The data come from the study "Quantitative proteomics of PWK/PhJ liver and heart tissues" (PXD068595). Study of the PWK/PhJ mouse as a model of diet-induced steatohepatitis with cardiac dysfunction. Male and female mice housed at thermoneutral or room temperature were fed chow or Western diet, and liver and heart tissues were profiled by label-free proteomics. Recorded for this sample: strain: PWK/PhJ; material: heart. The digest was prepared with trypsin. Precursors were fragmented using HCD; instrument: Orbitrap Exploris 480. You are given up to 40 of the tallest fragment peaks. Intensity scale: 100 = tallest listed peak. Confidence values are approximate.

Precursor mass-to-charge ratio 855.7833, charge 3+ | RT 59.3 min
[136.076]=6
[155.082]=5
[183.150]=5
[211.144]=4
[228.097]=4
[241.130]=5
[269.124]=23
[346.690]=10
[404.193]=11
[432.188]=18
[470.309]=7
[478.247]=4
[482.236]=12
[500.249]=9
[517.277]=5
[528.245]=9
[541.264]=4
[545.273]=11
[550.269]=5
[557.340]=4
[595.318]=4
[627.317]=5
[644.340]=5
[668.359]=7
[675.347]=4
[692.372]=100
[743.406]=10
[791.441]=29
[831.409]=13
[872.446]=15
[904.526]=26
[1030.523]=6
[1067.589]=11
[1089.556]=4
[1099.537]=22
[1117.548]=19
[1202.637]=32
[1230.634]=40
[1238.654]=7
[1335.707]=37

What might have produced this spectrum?
RSLLSGEETGSLPGNYLVPIYSGR
Reliability: 0.99

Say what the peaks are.
482.236: y4; 595.318: y5 +I; 692.372: y6 +P; 346.690: y6++; 791.441: y7 +V; 904.526: y8 +L; 1067.589: y9 +Y; 1238.654: y11 +GN; 1335.707: y12 +P; 668.359: y12++; 470.309: b4; 557.340: b5 +S; 743.406: b7 +GE; 872.446: b8 +E; 1030.523: b10 +TG; 1117.548: b11 +S; 1230.634: b12 +L; 831.409: b16++; 675.347: y6-NH3; 478.247: b9-H2O++; 1099.537: b11-H2O; 550.269: b11-H2O++; 1089.556: a11; 1202.637: a12; 155.082: int(PG); 183.150: int(LP-CO); 211.144: int(LP); 269.124: int(PGN); 432.188: int(PGNY); 545.273: int(PGNYL); 644.340: int(PGNYLV); 136.076: imm(Y)